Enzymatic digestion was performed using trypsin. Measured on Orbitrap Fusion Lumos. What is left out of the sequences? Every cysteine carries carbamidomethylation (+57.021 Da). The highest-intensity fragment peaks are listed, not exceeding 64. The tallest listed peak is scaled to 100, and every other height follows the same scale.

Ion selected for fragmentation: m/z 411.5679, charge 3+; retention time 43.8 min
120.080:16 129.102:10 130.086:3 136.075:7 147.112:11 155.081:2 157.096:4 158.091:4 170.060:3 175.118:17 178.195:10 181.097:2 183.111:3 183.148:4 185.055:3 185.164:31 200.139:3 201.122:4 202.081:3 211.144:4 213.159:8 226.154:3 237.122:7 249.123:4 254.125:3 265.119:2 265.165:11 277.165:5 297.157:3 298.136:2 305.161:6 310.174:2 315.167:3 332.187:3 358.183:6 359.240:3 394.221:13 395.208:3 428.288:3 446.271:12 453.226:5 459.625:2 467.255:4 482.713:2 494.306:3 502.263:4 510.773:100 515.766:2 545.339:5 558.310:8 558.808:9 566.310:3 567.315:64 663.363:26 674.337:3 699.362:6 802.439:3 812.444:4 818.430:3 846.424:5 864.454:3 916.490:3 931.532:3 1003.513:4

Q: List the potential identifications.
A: VLSNRPIMFR
Confidence in the match: 99%
Also possible: none

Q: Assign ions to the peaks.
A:
mz,ion
120.08,imm(F)
158.09,y1-NH3
175.12,y1
183.11,internal-LS-H2O
183.15,internal-PI-CO
185.16,a2
201.12,internal-LS
202.08,internal-SN
211.14,internal-PI
213.16,b2
297.16,internal-LSN-H2O
305.16,y2-NH3
315.17,internal-LSN
332.19,y5 2+
358.18,internal-SNR
453.23,y3
467.26,y7 2+
502.26,y8-NH3 2+
510.77,y8 2+
558.31,y9-H2O 2+
558.81,y9-H2O 2+ isotope
566.31,y4
567.32,y9 2+
663.36,y5
802.44,y6-NH3
1003.51,y8-NH3

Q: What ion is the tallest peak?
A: m/z 510.773 is identified as y8 2+, representing the last 8 residues (SNRPIMFR), charge 2+.

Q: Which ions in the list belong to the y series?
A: y1, y3, y4, y5, y7, y8 and y9.